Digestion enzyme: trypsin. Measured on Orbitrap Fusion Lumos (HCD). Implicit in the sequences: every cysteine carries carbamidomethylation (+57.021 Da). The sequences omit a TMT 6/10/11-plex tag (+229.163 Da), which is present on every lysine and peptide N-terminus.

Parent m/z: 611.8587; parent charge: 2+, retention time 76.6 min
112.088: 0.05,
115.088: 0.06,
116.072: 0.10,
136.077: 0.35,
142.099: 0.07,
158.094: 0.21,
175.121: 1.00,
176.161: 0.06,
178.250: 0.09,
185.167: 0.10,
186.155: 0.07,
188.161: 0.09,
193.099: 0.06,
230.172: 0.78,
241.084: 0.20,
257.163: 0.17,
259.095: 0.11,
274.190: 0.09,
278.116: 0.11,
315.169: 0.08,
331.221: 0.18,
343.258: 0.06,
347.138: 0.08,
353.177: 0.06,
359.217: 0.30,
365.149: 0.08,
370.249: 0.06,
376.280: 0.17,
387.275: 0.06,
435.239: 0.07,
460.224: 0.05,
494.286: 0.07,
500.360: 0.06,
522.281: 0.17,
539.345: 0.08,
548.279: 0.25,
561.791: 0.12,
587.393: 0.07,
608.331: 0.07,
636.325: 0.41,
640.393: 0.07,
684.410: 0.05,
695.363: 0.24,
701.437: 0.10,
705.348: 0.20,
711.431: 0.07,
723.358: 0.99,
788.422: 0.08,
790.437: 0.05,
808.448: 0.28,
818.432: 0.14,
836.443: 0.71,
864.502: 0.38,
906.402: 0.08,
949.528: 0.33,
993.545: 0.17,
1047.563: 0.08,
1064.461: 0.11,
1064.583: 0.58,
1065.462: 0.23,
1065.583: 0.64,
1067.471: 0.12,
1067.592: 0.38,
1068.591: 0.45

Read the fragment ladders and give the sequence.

Converting the precursor at m/z 611.8587 (2+) to neutral mass gives 1221.703 Da.

y series, C-terminal end first, starting from the mass of water plus a proton (19.018):
y1 175.121: +156.103 = R
y2 274.190: +99.069 = V
y3 387.275: +113.085 = L/I
y4 500.360: +113.085 = L/I
y5 587.393: +87.033 = S
y6 701.437: +114.044 = N
y7 864.502: +163.065 = Y
Last y ion to whole peptide (MH+): 358.21 = E with the terminal +229.16

The b ions, taken from the N-terminus, build up from a proton (1.007):
b1 359.217: +358.210 = E with the terminal +229.16
b2 522.281: +163.064 = Y
b3 636.325: +114.044 = N
b4 723.358: +87.033 = S
b5 836.443: +113.085 = L/I
b6 949.528: +113.085 = L/I
The gap from the last b ion to the whole peptide (MH+, less water) is 255.17, which corresponds to tentatively R + V, order unknown

EYNSLLVR is the matched peptide, and its calculated mass is 1221.692 Da. Caveat: nothing in these steps tells L from I.

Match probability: 0.99
Interpreted peaks: immonium R-NH3 at 112.088, immonium Y at 136.077, y1-NH3 at 158.094, y1 at 175.121, whole tag at 230.172, y2-NH3 at 257.163, y2 at 274.190, internal YN at 278.116, internal NSL at 315.169, a1 at 331.221, internal YNS-H2O at 347.138, b1 at 359.217, internal YNS at 365.149, y3-NH3 at 370.249, y3 at 387.275, a2 at 494.286, y4 at 500.360, b2 at 522.281, y5 at 587.393, a3 at 608.331, b3 at 636.325, y6-NH3 at 684.410, a4 at 695.363, y6 at 701.437, b4-H2O at 705.348, b4 at 723.358, a5 at 808.448, b5-H2O at 818.432, b5 at 836.443, y7 at 864.502, b6 at 949.528